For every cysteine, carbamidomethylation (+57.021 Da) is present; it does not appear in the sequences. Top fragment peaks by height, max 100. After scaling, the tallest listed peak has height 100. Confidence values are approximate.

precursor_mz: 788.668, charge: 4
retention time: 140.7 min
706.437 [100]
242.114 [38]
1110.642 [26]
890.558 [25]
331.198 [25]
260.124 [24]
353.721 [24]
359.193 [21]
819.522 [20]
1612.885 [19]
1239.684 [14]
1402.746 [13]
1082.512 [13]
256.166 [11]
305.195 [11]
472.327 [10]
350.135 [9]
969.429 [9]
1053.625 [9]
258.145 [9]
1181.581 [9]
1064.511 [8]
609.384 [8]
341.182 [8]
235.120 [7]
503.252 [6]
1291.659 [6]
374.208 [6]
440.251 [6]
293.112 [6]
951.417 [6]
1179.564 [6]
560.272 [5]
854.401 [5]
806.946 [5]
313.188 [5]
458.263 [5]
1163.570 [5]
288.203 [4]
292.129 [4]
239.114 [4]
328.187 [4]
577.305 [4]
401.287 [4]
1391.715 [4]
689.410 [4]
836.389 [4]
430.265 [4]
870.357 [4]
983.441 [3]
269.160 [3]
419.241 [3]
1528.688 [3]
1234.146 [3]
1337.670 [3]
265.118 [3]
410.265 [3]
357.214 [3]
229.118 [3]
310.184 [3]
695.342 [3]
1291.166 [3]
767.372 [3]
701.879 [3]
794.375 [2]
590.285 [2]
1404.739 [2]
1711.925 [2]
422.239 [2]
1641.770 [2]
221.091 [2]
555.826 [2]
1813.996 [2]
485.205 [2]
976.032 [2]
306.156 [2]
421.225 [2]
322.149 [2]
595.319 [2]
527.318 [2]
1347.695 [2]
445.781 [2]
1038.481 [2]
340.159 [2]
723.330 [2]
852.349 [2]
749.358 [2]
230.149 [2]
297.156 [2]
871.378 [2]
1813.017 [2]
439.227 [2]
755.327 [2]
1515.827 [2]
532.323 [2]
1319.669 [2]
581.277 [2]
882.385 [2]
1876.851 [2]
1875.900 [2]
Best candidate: TTGVVLDSGDGVTHTVPIYEGYALPHAILR
Certainty: 99%
Cleavages seen: 18 of 29 | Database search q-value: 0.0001 | Precursor neutral mass: 3150.643 Da
Fragment annotation: 706.437: y6, 242.114: b3-H2O, 1110.642: y10, 890.558: y8, 331.198: a4, 260.124: b3, 353.721: y6²⁺, 359.193: b4, 819.522: y7, 1612.885: y14, 1239.684: y11, 1402.746: y12, 256.166: int(GVV), 305.195: y5²⁺, 472.327: y4, 350.135: int(YEG), 1053.625: y9, 258.145: int(TGV), 609.384: y5, 341.182: b4-H2O, 235.120: int(PH), 503.252: int(PIYE), 1291.659: y24²⁺ iso1, 374.208: int(PIY), 440.251: b5-H2O, 293.112: int(YE), 560.272: int(PIYEG), 806.946: y14²⁺, 458.263: b5, 288.203: y2, 292.129: int(GYA), 239.114: int(TH), 328.187: int(VLD), 401.287: y3, 689.410: y6-NH3, 430.265: a5, 419.241: int(ALPH), 265.118: int(YE-CO), 410.265: y7²⁺, 357.214: int(TGVV), 229.118: int(LD), 1291.166: y24²⁺, 701.879: y12²⁺, 221.091: int(GY), 555.826: y10²⁺, 306.156: int(PHA), 527.318: y9²⁺, 1347.695: y25²⁺, 445.781: y8²⁺, 723.330: int(PIYEGY), 1813.017: y16, 439.227: int(VTHT), 1515.827: y13, 532.323: int(PHAIL)

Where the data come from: The study's record names Caenorhabditis elegans and Homo sapiens. Enzymatic digestion was performed using trypsin. Instrument: Q Exactive HF; fragmentation: HCD.